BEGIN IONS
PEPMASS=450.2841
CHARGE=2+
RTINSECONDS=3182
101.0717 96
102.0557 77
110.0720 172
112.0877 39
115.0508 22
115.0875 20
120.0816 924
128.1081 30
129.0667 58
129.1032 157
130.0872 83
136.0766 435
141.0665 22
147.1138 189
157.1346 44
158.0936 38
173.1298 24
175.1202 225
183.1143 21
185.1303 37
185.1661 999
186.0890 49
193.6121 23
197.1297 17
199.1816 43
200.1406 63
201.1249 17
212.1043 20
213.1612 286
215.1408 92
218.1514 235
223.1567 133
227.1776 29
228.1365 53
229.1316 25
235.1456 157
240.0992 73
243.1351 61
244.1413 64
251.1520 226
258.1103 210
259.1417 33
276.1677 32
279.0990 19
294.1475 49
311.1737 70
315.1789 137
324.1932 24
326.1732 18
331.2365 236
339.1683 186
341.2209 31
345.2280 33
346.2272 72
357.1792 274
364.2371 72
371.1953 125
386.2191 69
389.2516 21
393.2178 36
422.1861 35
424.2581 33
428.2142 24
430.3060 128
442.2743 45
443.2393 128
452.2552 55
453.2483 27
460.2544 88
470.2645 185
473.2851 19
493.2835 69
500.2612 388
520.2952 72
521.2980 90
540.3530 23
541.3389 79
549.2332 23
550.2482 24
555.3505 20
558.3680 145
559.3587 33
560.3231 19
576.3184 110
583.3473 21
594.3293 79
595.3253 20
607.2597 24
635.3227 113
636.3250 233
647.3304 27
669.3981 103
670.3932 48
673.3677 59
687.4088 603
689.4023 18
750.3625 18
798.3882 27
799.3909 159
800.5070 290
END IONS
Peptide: VLEQVIAK
Probability: 99%
PTMs: none; Elemental formula: C41H74N10O12; Calculated monoisotopic mass: 898.5488 Da; Precursor error: +5.4 ppm; Bond coverage: 6 of 7; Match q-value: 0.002; Species: Bombyx mori; Measured neutral mass: 898.554 Da
Assignments:
- imm Q, 101.07
- imm E, 102.06
- y1-H2O+, 129.10
- y1-NH3+, 130.09
- y1+, 147.11
- a2+, 185.17
- y2-H2O+, 200.14
- y2-NH3+, 201.12
- b2+, 213.16
- y2+, 218.15
- b3-H2O+, 324.19
- y3+, 331.24
- int. EQV-H2O, 339.17
- int. QVI, 341.22
- int. EQV, 357.18
- int. LEQ, 371.20
- y4+, 430.31
- b4-H2O+, 452.26
- b4+, 470.26
- y5-NH3+, 541.34
- y5+, 558.37
- y6-H2O+, 669.40
- y6+, 687.41

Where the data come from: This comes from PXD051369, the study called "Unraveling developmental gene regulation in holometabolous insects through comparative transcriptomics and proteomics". Biological source: Bombyx mori. The sample: material: whole animal; time: egg, freshly laid (white); stage: egg. Peptides were produced with trypsin as the protease. Instrument = Orbitrap Exploris 480; fragmentation = HCD.